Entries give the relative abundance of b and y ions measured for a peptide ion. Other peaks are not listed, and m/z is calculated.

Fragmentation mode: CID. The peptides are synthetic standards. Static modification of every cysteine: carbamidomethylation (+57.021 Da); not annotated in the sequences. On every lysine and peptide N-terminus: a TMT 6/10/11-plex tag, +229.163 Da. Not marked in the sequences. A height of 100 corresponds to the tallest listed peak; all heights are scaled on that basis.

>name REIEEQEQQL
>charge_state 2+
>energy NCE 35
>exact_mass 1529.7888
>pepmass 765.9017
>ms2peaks
* 1271.643 -> 13 <b8>
* 1143.584 -> 13 <b7>
* 1016.490 -> 1 <y8>
* 1014.542 -> 8 <b6>
* 886.483 -> 14 <b5>
* 700.354 -> 100 <b9++>
* 645.320 -> 21 <y5>
* 636.325 -> 39 <b8++>
* 628.398 -> 9 <b3>
* 572.296 -> 25 <b7++>
* 515.314 -> 5 <b2>
* 507.775 -> 6 <b6++>
* 443.745 -> 4 <b5++>
* 388.219 -> 1 <y3>
* 386.271 -> 5 <b1>
//

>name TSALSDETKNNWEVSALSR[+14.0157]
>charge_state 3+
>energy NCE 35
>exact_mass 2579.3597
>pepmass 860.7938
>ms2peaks
* 1647.902 -> 1 <y12>
* 1619.864 -> 2 <b11>
* 1546.854 -> 2 <y11>
* 1505.821 -> 1 <b10>
* 1391.778 -> 1 <b9>
* 1196.623 -> 21 <b18++>
* 1189.596 -> 16 <y10>
* 1153.107 -> 18 <b17++>
* 1125.582 -> 34 <y18++>
* 1096.565 -> 19 <b16++>
* 1082.066 -> 11 <y17++>
* 1075.553 -> 11 <y9>
* 1061.047 -> 17 <b15++>
* 1046.547 -> 20 <y16++>
* 1034.520 -> 4 <b8>
* 1017.531 -> 23 <b14++>
* 990.005 -> 21 <y15++>
* 967.997 -> 49 <b13++>
* 961.510 -> 14 <y8>
* 946.489 -> 10 <y14++>
* 933.473 -> 17 <b7>
* 903.475 -> 24 <b12++>
* 888.976 -> 100 <y13++>
* 824.454 -> 48 <y12++>
* 810.436 -> 30 <b11++>
* 804.430 -> 67 <b6>
* 775.431 -> 14 <y7>
* 773.931 -> 7 <y11++>
* 753.414 -> 21 <b10++>
* 696.393 -> 17 <b9++>
* 689.403 -> 10 <b5>
* 646.388 -> 18 <y6>
* 602.371 -> 20 <b4>
* 547.320 -> 9 <y5>
* 489.287 -> 14 <b3>
* 460.288 -> 3 <y4>
* 418.250 -> 5 <b2>
* 389.251 -> 2 <y3>
* 331.218 -> 6 <b1>
//

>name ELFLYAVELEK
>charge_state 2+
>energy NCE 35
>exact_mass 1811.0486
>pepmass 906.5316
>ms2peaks
* 1453.850 -> 21 <y10>
* 1436.787 -> 19 <b10>
* 1340.766 -> 37 <y9>
* 1307.745 -> 17 <b9>
* 1194.661 -> 66 <b8>
* 1193.698 -> 49 <y8>
* 1080.614 -> 93 <y7>
* 1065.618 -> 50 <b7>
* 966.550 -> 68 <b6>
* 917.551 -> 58 <y6>
* 895.513 -> 50 <b5>
* 846.513 -> 59 <y5>
* 747.445 -> 62 <y4>
* 732.449 -> 100 <b4>
* 670.887 -> 2 <y9++>
* 619.365 -> 100 <b3>
* 618.402 -> 57 <y3>
* 505.318 -> 28 <y2>
* 472.297 -> 42 <b2>
* 376.276 -> 41 <y1>
* 359.213 -> 36 <b1>
//

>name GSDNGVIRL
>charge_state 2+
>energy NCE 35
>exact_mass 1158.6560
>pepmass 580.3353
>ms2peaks
* 873.479 -> 7 <y8>
* 872.468 -> 13 <b7>
* 786.447 -> 1 <y7>
* 759.383 -> 28 <b6>
* 671.420 -> 88 <y6>
* 660.315 -> 9 <b5>
* 603.294 -> 2 <b4>
* 557.377 -> 4 <y5>
* 514.788 -> 44 <b8++>
* 500.355 -> 5 <y4>
* 489.251 -> 100 <b3>
* 437.243 -> 5 <y8++>
* 401.287 -> 2 <y3>
* 374.224 -> 2 <b2>
* 288.203 -> 2 <y2>
* 287.192 -> 1 <b1>
//

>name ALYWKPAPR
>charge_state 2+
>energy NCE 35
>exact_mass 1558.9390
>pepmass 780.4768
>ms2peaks
* 1385.835 -> 11 <b8>
* 1288.782 -> 25 <b7>
* 1259.746 -> 68 <y8>
* 1217.745 -> 3 <b6>
* 1146.662 -> 100 <y7>
* 1120.692 -> 95 <b5>
* 983.599 -> 95 <y6>
* 797.519 -> 46 <y5>
* 763.434 -> 43 <b4>
* 693.421 -> 28 <b8++>
* 644.895 -> 85 <b7++>
* 630.377 -> 42 <y8++>
* 609.376 -> 6 <b6++>
* 577.355 -> 80 <b3>
* 573.835 -> 17 <y7++>
* 560.850 -> 75 <b5++>
* 492.303 -> 10 <y6++>
* 440.262 -> 92 <y4>
* 414.291 -> 79 <b2>
* 399.263 -> 3 <y5++>
* 343.209 -> 5 <y3>
* 301.207 -> 64 <b1>
* 272.172 -> 10 <y2>
//

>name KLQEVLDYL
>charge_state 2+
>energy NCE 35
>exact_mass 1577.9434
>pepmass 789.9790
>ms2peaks
* 1284.793 -> 1 <b7>
* 1169.766 -> 1 <b6>
* 1056.682 -> 2 <b5>
* 957.613 -> 2 <b4>
* 828.571 -> 1 <b3>
* 724.432 -> 16 <b8++>
* 700.512 -> 1 <b2>
* 642.900 -> 100 <b7++>
* 587.428 -> 2 <b1>
* 585.387 -> 9 <b6++>
* 528.845 -> 12 <b5++>
* 479.310 -> 10 <b4++>
//

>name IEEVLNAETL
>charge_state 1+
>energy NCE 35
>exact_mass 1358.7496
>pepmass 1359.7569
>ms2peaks
* 1228.662 -> 60 <b9>
* 1127.615 -> 100 <b8>
* 998.572 -> 80 <b7>
* 927.535 -> 63 <b6>
* 813.492 -> 54 <b5>
* 700.408 -> 49 <b4>
* 601.339 -> 40 <b3>
* 472.297 -> 11 <b2>
//

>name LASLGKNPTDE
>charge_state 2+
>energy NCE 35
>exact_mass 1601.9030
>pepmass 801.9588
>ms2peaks
* 1260.663 -> 11 <y10>
* 1189.626 -> 8 <y9>
* 1142.730 -> 8 <b7>
* 1102.594 -> 5 <y8>
* 1028.687 -> 4 <b6>
* 989.510 -> 14 <y7>
* 932.489 -> 3 <y6>
* 728.432 -> 100 <b10++>
* 671.429 -> 7 <b5>
* 670.919 -> 8 <b9++>
* 620.395 -> 3 <b8++>
* 614.407 -> 6 <b4>
* 575.231 -> 1 <y5>
* 571.869 -> 21 <b7++>
* 514.847 -> 8 <b6++>
* 501.323 -> 10 <b3>
* 461.188 -> 2 <y4>
* 414.291 -> 7 <b2>
* 343.254 -> 8 <b1>
//

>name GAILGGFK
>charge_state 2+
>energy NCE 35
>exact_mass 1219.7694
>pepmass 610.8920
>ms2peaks
* 934.592 -> 11 <y7>
* 863.555 -> 40 <y6>
* 845.508 -> 15 <b7>
* 750.471 -> 84 <y5>
* 698.440 -> 13 <b6>
* 641.418 -> 20 <b5>
* 637.387 -> 100 <y4>
* 584.397 -> 64 <b4>
* 580.366 -> 24 <y3>
* 523.344 -> 12 <y2>
* 471.313 -> 84 <b3>
* 376.276 -> 25 <y1>
* 375.739 -> 1 <y5++>
* 358.229 -> 54 <b2>
* 287.192 -> 16 <b1>
//

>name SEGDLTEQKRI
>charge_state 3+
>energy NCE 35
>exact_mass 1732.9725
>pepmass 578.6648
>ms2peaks
* 961.468 -> 8 <b7>
* 832.425 -> 4 <b6>
* 731.377 -> 9 <b5>
* 723.896 -> 9 <b9++>
* 709.396 -> 6 <y10++>
* 645.461 -> 13 <y3>
* 618.293 -> 81 <b4>
* 558.851 -> 100 <y7++>
* 503.266 -> 4 <b3>
* 502.309 -> 26 <y6++>
* 446.245 -> 8 <b2>
* 387.263 -> 19 <y4++>
//

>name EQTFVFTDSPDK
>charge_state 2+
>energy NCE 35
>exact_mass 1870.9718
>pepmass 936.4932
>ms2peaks
* 1513.774 -> 3 <y11>
* 1496.711 -> 29 <b11>
* 1385.715 -> 7 <y10>
* 1284.667 -> 20 <y9>
* 1197.599 -> 90 <b8>
* 1137.599 -> 16 <y8>
* 1082.572 -> 9 <b7>
* 1038.531 -> 38 <y7>
* 981.524 -> 21 <b6>
* 891.462 -> 21 <y6>
* 834.456 -> 45 <b5>
* 790.414 -> 12 <y5>
* 735.387 -> 30 <b4>
* 675.387 -> 100 <y4>
* 588.355 -> 27 <y3>
* 491.303 -> 7 <y2>
* 487.271 -> 9 <b2>
* 376.276 -> 42 <y1>
* 359.213 -> 8 <b1>
//

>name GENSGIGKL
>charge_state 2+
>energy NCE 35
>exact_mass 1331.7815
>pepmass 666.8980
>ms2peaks
* 1046.604 -> 12 <y8>
* 917.562 -> 40 <y7>
* 844.436 -> 11 <b7>
* 803.519 -> 25 <y6>
* 787.415 -> 32 <b6>
* 716.487 -> 29 <y5>
* 674.331 -> 14 <b5>
* 659.465 -> 11 <y4>
* 617.309 -> 21 <b4>
* 601.351 -> 100 <b8++>
* 546.381 -> 44 <y3>
* 530.277 -> 18 <b3>
* 489.360 -> 7 <y2>
* 416.234 -> 28 <b2>
* 287.192 -> 8 <b1>
//

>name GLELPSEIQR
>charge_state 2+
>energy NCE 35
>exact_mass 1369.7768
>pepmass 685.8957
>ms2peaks
* 1196.672 -> 30 <b9>
* 1084.600 -> 9 <y9>
* 1068.614 -> 30 <b8>
* 971.516 -> 26 <y8>
* 955.530 -> 74 <b7>
* 842.473 -> 70 <y7>
* 826.487 -> 9 <b6>
* 739.455 -> 3 <b5>
* 729.389 -> 72 <y6>
* 642.402 -> 92 <b4>
* 632.336 -> 2 <y5>
* 545.304 -> 3 <y4>
* 529.318 -> 100 <b3>
* 416.262 -> 49 <y3>
* 400.276 -> 22 <b2>
* 303.178 -> 2 <y2>
* 287.192 -> 13 <b1>
//

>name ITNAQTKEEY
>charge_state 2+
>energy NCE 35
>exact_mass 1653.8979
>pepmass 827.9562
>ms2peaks
* 1312.658 -> 59 <y9>
* 1215.746 -> 1 <b7>
* 1211.611 -> 20 <y8>
* 1097.568 -> 21 <y7>
* 1026.531 -> 16 <y6>
* 898.472 -> 25 <y5>
* 858.488 -> 9 <b6>
* 797.424 -> 24 <y4>
* 757.441 -> 21 <b5>
* 737.419 -> 100 <b9++>
* 672.898 -> 80 <b8++>
* 629.382 -> 17 <b4>
* 608.377 -> 37 <b7++>
* 558.345 -> 18 <b3>
* 444.302 -> 11 <b2>
* 343.254 -> 23 <b1>
//